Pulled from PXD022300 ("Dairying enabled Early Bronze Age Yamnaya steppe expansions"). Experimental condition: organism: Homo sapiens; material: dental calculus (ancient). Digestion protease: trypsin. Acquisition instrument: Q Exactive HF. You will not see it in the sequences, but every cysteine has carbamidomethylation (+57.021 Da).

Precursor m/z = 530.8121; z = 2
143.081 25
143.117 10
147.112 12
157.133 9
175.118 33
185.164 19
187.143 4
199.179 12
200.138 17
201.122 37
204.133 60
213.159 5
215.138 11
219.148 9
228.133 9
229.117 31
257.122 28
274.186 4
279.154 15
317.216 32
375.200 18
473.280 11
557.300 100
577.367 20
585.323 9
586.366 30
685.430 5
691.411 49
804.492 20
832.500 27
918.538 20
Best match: AANLNFLIGK
Confidence: 80%
Could also be: AANLNFIIGK (20%)
Labelled peaks (first sequence): 143.081 b2, 147.112 y1, 204.133 y2, 257.122 b3, 317.216 y3, 375.200 LNF internal, 577.367 y5, 691.411 y6, 804.492 y7, 918.538 y8